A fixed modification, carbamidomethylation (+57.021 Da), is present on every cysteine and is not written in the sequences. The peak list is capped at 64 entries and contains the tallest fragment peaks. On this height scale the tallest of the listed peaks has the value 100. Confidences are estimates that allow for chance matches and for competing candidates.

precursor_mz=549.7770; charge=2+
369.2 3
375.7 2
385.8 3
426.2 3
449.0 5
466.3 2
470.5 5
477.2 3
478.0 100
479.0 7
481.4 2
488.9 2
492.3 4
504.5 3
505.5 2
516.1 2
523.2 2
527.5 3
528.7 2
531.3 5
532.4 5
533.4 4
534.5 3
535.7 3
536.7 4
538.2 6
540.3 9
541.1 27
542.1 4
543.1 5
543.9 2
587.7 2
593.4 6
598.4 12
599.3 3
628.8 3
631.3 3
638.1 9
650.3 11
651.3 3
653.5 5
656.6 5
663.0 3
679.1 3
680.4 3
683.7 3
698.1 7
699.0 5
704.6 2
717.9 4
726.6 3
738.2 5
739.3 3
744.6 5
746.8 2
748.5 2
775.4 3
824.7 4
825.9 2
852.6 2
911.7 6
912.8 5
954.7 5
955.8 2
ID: GSPLDYATFK, 0.85 or something unlisted, 0.15
Modified residues: none
Calculated monoisotopic mass: 1097.5393 Da
Mass error: +0.1 ppm
Share of listed intensity explained: 40%
Bond coverage: 5 of 9
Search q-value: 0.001
Taxon: Selaginella moellendorffii
Measured neutral mass: 1097.539 Da
Assigned peaks: 466.3 y4 | 744.6 y6 | 954.7 y8 | 478.0 y8 2+ | 470.5 b5 | 704.6 b7 | 726.6 y6-H2O | 541.1 precursor-H2O 2+ | 955.8 y8 13C

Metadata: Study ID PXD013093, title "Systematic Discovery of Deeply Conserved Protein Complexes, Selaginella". Organism of origin: Selaginella moellendorffii. Enzymatic digestion was performed using trypsin. Instrument: Orbitrap Fusion Lumos. Fragment m/z values are accurate only to about 0.5.